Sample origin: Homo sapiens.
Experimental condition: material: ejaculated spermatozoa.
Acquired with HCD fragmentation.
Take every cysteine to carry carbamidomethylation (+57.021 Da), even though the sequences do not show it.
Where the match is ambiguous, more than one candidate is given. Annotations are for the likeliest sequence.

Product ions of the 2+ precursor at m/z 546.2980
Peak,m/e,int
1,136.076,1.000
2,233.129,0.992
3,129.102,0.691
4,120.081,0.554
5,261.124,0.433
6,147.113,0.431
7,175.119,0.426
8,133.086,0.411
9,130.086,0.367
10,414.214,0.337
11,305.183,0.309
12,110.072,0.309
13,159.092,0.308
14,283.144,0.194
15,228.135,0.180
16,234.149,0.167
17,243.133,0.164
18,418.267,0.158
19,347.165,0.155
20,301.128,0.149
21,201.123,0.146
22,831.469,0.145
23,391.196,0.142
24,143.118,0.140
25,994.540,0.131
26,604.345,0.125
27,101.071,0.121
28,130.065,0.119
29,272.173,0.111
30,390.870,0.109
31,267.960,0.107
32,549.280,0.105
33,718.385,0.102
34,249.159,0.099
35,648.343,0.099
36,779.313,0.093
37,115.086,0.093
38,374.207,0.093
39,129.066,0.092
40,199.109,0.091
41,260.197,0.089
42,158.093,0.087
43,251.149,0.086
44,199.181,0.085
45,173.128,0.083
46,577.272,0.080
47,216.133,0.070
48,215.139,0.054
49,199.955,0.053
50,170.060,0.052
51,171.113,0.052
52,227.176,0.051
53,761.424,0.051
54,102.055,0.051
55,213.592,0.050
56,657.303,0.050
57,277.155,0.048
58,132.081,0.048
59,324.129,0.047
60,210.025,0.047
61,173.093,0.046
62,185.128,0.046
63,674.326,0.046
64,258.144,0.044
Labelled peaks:
ion	m/z
y1 +K	147.113
y2 +S	234.149
y3 +A	305.183
y4 +I	418.267
y5 +W	604.345
y6 +N	718.385
y7 +L	831.469
y8 +Y	994.540
b2 +PY	261.124
b3 +L	374.207
b5 +NW	674.326
y1-H2O	129.102
y1-NH3	130.086
y2-H2O	216.133
y4-NH3++	201.123
b5-NH3	657.303
a2	233.129
IA internal	185.128
LN internal	228.135
YL-CO internal	249.159
YL internal	277.155
NW internal	301.128
YLN internal	391.196
LNW internal	414.214
immonium Y	136.076
immonium W	159.092
First choice: PYLNWIASK
Posterior probability: 99%
Not ruled out: none found
Formula: C53H78N12O13
Precursor error: +0.3 ppm
Intensity explained: 59%
Backbone bonds with an ion: 8 of 8
Order not shown by the fragments: none